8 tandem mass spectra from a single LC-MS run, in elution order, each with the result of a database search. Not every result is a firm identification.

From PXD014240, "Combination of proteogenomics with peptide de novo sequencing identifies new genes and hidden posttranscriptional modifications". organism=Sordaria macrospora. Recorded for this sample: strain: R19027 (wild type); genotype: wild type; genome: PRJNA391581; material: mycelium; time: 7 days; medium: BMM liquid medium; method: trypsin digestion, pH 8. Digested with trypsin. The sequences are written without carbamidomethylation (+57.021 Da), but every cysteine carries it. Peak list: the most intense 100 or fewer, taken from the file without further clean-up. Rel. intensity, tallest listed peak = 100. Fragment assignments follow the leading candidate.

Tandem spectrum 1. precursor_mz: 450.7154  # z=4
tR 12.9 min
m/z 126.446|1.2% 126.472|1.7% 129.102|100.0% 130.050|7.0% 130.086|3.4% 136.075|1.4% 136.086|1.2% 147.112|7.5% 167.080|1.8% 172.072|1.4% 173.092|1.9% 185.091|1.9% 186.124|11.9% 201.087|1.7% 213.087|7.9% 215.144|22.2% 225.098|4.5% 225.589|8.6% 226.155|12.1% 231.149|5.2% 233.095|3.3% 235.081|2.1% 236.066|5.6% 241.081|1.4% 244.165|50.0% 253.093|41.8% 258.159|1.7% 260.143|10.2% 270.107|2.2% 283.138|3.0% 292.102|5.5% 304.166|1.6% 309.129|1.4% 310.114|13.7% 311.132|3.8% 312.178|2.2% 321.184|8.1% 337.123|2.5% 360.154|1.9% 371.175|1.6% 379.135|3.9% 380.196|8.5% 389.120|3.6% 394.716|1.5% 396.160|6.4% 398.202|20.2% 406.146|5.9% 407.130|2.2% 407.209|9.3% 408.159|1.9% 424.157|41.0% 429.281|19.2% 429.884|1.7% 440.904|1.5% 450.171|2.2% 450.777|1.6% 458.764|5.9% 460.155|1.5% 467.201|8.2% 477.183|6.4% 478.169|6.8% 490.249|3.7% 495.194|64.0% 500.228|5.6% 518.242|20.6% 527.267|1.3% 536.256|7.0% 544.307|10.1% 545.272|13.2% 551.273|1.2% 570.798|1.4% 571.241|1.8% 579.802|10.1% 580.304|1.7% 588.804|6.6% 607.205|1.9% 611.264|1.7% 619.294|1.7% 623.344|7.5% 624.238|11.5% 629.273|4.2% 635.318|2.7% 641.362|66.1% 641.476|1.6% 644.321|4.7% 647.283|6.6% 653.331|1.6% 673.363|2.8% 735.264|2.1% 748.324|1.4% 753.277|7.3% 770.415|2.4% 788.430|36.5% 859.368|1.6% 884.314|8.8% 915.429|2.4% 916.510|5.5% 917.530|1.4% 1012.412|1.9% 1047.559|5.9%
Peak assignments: 147.112 y1 +K, 244.165 y2 +P, 429.281 y4 +GK, 215.144 y4 2+, 544.307 y5 +D, 641.362 y6 +P, 321.184 y6 2+, 788.430 y7 +F, 394.716 y7 2+, 458.764 y8 2+ +K, 1047.559 y9 +M, 588.804 y10 2+ +E, 653.331 y11 2+ +E, 253.093 b2 +DH, 310.114 b3 +G, 424.157 b4 +N, 495.194 b5 +A, 624.238 b6 +E, 753.277 b7 +E, 884.314 b8 +M, 1012.412 b9 +K, 129.102 y1-H2O, 130.086 y1-NH3, 226.155 y2-H2O, 623.344 y6-H2O, 312.178 y6-H2O 2+, 770.415 y7-H2O, 579.802 y10-H2O 2+, 644.321 y11-H2O 2+, 235.081 b2-H2O, 292.102 b3-H2O, 406.146 b4-H2O, 407.130 b4-NH3, 477.183 b5-H2O, 478.169 b5-NH3, 607.205 b6-NH3, 735.264 b7-H2O, 571.241 b10-H2O 2+, 225.098 a2, 396.160 a4, 467.201 a5, 172.072 GN internal, 173.092 AE-CO internal, 185.091 PD-CO internal, 186.124 GK internal, 201.087 AE internal, 213.087 PD internal, 260.143 MK internal, 270.107 PDG internal, 309.129 HGN internal, 360.154 FPD internal, 398.202 PDGK internal, 407.209 MKF internal, 536.256 EMKF internal, 580.304 y10-H2O 2+ iso1
Top hit: DHGNAEEMKFPDGKPK
Conf.: 99%
Not ruled out: nothing close
Modifications: none | Calculated mass: 1798.8308 Da | Cleavage: one end was not made by the enzyme | Order not fixed by the main ion series: D1-H2, G13-K14

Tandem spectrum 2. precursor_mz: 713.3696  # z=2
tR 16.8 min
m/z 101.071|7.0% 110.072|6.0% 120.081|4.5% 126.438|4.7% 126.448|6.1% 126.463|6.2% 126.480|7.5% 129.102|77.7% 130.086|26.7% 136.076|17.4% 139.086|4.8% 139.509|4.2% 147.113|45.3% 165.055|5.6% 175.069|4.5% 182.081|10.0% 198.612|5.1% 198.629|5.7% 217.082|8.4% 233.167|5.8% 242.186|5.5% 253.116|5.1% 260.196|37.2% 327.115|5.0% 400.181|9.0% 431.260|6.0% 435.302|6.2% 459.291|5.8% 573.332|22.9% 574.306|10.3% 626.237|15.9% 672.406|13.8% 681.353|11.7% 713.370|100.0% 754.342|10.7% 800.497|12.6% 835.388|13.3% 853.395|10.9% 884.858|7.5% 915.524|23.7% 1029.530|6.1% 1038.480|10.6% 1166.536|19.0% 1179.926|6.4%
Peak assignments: 147.113 y1 +K, 260.196 y2 +L, 459.291 y4 +AQ, 573.332 y5 +N, 672.406 y6 +V, 800.497 y7 +K, 915.524 y8 +D, 626.237 b6, 754.342 b7 +K, 853.395 b8 +V, 1038.480 b10 +NA, 1166.536 b11 +Q, 129.102 y1-H2O, 130.086 y1-NH3, 242.186 y2-H2O, 835.388 b8-H2O, 713.370 p 2+, 101.071 imm(Q)
Top hit: LGD[-18.0106]DQDKVNAQLK
Conf.: 45%
Not ruled out: LGDD[-18.0106]QDKVNAQLK (45%)

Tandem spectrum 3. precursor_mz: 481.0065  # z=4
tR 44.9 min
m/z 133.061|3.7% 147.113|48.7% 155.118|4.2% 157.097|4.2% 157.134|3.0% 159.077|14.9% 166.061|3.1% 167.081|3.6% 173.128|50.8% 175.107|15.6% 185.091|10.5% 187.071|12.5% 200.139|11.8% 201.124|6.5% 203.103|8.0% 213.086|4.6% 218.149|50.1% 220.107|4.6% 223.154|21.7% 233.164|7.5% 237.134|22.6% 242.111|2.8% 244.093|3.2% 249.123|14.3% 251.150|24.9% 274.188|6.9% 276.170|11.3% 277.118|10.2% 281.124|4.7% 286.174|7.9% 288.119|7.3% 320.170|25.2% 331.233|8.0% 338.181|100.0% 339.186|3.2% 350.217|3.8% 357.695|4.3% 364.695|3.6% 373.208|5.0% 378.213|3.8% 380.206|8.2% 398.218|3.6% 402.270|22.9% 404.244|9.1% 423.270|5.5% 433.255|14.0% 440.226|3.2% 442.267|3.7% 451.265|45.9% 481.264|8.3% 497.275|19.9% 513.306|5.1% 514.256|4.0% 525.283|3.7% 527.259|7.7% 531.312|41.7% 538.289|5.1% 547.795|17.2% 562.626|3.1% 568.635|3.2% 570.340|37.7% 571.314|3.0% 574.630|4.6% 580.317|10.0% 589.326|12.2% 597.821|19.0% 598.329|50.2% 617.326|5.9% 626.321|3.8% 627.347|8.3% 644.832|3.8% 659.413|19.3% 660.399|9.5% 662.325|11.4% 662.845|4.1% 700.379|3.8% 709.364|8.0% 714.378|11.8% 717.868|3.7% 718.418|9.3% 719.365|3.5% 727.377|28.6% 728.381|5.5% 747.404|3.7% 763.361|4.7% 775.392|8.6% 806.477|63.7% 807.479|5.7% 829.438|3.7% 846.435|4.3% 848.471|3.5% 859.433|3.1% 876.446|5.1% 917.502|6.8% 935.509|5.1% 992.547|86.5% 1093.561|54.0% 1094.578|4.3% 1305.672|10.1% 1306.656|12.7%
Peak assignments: 147.113 y1 +K, 218.149 y2 +A, 331.233 y3 +I, 402.270 y4 +A, 531.312 y5 +E, 659.413 y6 +K, 806.477 y7 +F, 935.509 y8 +E, 992.547 y9 +G, 597.821 y11 2+ +TT, 201.124 b2 +TV, 338.181 b3 +H, 451.265 b4 +I, 598.329 b5 +F, 727.377 b6 +E, 200.139 y2-H2O, 513.306 y5-H2O, 917.502 y8-H2O, 538.289 y10-H2O 2+, 1305.672 y12-H2O, 1306.656 y12-NH3, 320.170 b3-H2O, 433.255 b4-H2O, 580.317 b5-H2O, 709.364 b6-H2O, 173.128 a2, 423.270 a4, 570.340 a5, 159.077 TG internal, 175.107 TT-CO internal, 185.091 TT-H2O internal, 187.071 GE internal, 203.103 TT internal, 223.154 HI-CO internal, 237.134 VH internal, 249.123 FE-CO internal, 251.150 HI internal, 276.170 FK internal, 277.118 FE internal, 288.119 TGE internal, 350.217 VHI internal, 398.218 HIF internal, 442.267 KEAI internal, 527.259 HIFE internal, 339.186 b3 iso1, 728.381 b6 iso1, 807.479 y7 iso1
Top hit: TVHIFETTGEFKEAIAK
Conf.: 99%
Not ruled out: nothing close
Modifications: none | Calculated mass: 1919.9993 Da | Cleavage: one end was not made by the enzyme | Order not fixed by the main ion series: T1-V2

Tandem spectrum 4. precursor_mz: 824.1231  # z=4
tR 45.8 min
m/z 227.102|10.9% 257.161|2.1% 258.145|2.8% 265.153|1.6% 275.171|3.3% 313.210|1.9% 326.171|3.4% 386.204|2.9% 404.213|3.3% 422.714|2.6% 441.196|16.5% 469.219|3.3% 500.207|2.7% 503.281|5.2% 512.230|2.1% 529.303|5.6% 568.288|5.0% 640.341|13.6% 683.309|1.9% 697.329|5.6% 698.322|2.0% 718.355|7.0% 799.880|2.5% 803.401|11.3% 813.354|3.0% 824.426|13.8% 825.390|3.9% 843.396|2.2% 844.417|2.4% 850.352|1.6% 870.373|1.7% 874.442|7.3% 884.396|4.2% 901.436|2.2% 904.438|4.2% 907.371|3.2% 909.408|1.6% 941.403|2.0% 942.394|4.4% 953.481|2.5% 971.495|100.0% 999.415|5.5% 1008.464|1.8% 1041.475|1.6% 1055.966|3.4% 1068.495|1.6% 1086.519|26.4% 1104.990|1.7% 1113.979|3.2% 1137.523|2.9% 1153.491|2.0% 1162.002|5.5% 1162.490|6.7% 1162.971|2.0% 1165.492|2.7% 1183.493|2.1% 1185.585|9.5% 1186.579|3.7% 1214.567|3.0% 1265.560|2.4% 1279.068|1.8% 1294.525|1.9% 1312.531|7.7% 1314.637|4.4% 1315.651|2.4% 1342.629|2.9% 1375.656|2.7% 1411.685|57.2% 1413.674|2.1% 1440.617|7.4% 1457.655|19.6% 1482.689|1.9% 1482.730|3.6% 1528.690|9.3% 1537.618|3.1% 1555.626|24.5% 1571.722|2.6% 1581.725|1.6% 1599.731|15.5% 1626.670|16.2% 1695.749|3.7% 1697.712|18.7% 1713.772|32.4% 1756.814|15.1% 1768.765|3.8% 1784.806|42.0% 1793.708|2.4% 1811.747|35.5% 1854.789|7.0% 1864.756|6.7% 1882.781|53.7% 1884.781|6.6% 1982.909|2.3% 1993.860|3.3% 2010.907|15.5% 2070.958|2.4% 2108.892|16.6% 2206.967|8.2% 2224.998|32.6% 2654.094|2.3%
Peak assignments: no ion series assigned
Top hit: no confident match

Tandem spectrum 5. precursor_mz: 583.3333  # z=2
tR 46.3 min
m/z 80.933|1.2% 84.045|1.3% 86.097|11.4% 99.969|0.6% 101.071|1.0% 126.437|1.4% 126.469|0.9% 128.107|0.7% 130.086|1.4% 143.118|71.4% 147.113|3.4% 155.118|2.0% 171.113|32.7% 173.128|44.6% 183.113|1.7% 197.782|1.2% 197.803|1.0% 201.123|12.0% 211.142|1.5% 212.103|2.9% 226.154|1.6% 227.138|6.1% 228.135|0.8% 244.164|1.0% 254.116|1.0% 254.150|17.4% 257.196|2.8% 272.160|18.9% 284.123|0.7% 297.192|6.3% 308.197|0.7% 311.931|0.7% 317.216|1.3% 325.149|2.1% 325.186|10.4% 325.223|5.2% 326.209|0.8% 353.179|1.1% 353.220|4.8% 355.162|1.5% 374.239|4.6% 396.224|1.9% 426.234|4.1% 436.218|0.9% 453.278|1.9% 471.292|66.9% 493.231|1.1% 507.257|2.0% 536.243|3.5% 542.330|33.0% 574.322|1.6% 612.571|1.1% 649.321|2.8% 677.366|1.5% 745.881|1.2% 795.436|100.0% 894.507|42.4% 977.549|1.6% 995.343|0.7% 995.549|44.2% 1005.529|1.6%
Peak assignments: 147.113 y1 +K, 317.216 y3 +GI, 374.239 y4 +G, 471.292 y5 +P, 542.330 y6 +A, 795.436 y9 +N[-17.0265]GV, 894.507 y10 +V, 995.549 y11 +T, 171.113 b2 +GI, 272.160 b3 +T, 130.086 y1-NH3, 977.549 y11-H2O, 254.150 b3-H2O, 353.220 b4-H2O, 507.257 b6-H2O, 677.366 b8-H2O, 143.118 a2, 244.164 a3, 574.322 p-H2O 2+, 173.128 TV-CO internal, 183.113 TV-H2O internal, 201.123 TV internal, 212.103 PGG internal, 228.135 GVA internal, 325.149 N[-17.0265]GVA internal, 325.186 GVAP internal, 353.179 VN[-17.0265]GV internal, 355.162 TVN[-17.0265]G internal, 86.097 imm(L/I)
Top hit: GITVN[-17.0265]GVAPGGIK
Conf.: 75%
Not ruled out: nothing close

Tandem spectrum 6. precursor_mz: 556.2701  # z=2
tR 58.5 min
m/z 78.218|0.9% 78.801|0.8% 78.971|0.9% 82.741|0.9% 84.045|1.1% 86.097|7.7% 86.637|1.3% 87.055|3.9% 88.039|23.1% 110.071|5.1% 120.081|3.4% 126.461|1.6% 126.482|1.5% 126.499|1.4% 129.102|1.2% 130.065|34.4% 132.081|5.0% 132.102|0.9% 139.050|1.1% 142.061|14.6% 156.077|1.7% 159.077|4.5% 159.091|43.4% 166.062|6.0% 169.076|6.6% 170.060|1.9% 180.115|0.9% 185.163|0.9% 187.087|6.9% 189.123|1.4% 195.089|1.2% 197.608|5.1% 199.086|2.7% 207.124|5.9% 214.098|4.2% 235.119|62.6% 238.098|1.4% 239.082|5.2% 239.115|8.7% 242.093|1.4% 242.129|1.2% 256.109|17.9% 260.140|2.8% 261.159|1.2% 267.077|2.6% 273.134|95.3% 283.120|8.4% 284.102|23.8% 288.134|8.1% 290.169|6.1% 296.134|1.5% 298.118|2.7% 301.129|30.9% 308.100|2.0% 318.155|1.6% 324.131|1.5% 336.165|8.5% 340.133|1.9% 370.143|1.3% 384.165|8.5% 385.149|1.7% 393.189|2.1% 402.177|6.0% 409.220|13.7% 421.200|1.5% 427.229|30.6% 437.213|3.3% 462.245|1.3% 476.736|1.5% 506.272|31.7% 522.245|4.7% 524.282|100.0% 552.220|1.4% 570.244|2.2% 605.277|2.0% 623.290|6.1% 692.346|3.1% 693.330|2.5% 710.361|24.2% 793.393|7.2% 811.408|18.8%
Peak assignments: 132.102 y1 +L, 189.123 y2 +G, 290.169 y3 +T, 427.229 y4 +H, 524.282 y5 +P, 710.361 y6 +W, 811.408 y7 +T, 301.129 b2 +NW, 402.177 b3 +T, 409.220 y4-H2O, 506.272 y5-H2O, 692.346 y6-H2O, 793.393 y7-H2O, 283.120 b2-H2O, 284.102 b2-NH3, 384.165 b3-H2O, 385.149 b3-NH3, 570.244 b4-H2O, 87.055 a1, 273.134 a2, 159.077 TG internal, 207.124 PH-CO internal, 235.119 PH internal, 239.115 HT internal, 260.140 WT-CO internal, 288.134 WT internal, 296.134 HTG internal, 318.155 PHT-H2O internal, 336.165 PHT internal, 393.189 PHTG internal, 421.200 WPH internal, 522.245 TWPH internal, 86.097 imm(L/I), 110.071 imm(H), 159.091 imm(W)
Top hit: NWTWPHTGL
Conf.: 99%
Not ruled out: nothing close
Modifications: none | Calculated mass: 1110.5247 Da | Cleavage: one end was not made by the enzyme | Order not fixed by the main ion series: N1-W2

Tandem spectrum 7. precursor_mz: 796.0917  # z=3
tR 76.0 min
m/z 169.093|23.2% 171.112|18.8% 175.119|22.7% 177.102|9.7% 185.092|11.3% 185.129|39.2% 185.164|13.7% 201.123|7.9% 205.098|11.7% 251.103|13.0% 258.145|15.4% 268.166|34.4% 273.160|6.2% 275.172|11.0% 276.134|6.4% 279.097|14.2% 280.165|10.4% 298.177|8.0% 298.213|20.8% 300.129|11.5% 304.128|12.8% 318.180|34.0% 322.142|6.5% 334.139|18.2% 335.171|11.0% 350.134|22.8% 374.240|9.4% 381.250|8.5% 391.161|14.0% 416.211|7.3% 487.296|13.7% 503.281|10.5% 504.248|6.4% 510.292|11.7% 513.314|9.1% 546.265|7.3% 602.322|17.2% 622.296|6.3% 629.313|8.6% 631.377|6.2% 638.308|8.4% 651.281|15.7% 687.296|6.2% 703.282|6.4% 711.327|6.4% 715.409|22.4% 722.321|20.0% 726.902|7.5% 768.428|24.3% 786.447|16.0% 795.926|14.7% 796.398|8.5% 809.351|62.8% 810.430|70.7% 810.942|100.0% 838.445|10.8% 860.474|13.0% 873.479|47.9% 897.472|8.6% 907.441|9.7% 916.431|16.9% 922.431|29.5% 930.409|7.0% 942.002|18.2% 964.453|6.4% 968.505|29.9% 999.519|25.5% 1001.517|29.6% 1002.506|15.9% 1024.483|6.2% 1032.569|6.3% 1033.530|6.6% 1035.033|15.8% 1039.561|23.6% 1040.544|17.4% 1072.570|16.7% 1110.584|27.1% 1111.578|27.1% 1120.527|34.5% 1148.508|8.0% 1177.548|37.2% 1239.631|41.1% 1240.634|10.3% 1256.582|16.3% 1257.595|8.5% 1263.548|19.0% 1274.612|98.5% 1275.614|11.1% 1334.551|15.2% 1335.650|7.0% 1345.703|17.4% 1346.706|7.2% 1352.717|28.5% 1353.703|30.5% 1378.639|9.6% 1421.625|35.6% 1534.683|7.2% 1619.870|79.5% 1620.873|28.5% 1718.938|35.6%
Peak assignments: 275.172 y2 +QK, 374.240 y3 +V, 503.281 y4 +E, 631.377 y5 +K, 768.428 y6 +H, 897.472 y7 +E, 968.505 y8 +A, 1039.561 y9 +A, 1110.584 y10 +A, 1239.631 y11 +E, 1352.717 y12 +L, 1619.870 y15 +PAV, 810.430 y15 2+, 1718.938 y16 +V, 171.112 b2 +LG, 318.180 b3 +F, 504.248 b5 +AD, 1033.530 b10, 258.145 y2-NH3, 268.166 VPA internal, 276.134 GFA internal, 334.139 FAD internal, 350.134 ADY internal, 381.250 PAVL internal, 391.161 GFAD internal, 510.292 PAVLE internal, 1111.578 y10 iso1, 1240.634 y11 iso1, 1620.873 y15 iso1
Top hit: LGFADYVPAVLEAAAEHKEVQK selected as M+1
Conf.: 99%
Not ruled out: nothing close
Modifications: none | Calculated mass: 2384.2376 Da | Order not fixed by the main ion series: L1-G2, A4-D5, P8-V10, Q21-K22

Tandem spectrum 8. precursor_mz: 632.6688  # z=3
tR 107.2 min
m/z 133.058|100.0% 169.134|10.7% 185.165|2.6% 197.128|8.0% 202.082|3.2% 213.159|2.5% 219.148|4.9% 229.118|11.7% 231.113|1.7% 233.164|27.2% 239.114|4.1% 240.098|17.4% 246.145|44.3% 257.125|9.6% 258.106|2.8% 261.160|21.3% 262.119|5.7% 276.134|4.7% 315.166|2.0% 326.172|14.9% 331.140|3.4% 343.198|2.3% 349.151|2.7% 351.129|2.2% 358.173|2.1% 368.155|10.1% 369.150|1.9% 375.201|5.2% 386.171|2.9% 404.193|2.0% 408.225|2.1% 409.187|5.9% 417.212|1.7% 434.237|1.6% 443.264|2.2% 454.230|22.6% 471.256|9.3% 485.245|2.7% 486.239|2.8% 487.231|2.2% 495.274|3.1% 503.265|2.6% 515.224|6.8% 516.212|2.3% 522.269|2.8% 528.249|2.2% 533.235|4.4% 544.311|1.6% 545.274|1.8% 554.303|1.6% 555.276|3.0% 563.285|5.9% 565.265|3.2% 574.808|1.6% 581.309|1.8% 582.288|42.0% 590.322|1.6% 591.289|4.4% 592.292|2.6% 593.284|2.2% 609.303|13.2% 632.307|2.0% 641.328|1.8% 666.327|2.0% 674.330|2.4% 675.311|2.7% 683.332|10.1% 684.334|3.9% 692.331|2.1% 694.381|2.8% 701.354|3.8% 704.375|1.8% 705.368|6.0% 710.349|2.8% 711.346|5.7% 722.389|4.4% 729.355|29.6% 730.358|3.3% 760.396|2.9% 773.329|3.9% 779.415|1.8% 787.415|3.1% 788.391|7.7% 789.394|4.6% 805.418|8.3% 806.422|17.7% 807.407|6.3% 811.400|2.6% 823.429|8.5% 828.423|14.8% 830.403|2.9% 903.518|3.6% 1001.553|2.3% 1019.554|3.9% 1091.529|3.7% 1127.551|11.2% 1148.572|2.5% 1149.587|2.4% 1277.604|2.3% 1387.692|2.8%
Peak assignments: 246.145 y2 +IN, 261.160 b2 +LF, 408.225 b3 +F, 522.269 b4 +N, 609.303 b5 +S, 722.389 b6 +L, 823.429 b7 +T, 1019.554 b9 +PV, 229.118 y2-NH3, 591.289 b5-H2O, 704.375 b6-H2O, 705.368 b6-NH3, 805.418 b7-H2O, 806.422 b7-NH3, 1001.553 b9-H2O, 1387.692 b12-NH3, 233.164 a2, 581.309 a5, 315.166 NSL internal, 326.172 PVE internal, 331.140 FNS-H2O internal, 349.151 FNS internal, 375.201 QFV internal, 404.193 QQF internal, 409.187 FFN internal, 454.230 PVEQ internal, 503.265 QQFV internal, 533.235 EQQF internal, 582.288 PVEQQ internal, 729.355 PVEQQF internal, 592.292 b5-H2O iso1, 730.358 PVEQQF internal iso1
Top hit: LFFNSLTPVEQQFVIN
Conf.: 99%
Not ruled out: nothing close
Modifications: none | Calculated mass: 1894.9829 Da | Cleavage: one end was not made by the enzyme | Order not fixed by the main ion series: L1-F2, P8-V9, E10-V14, I15-N16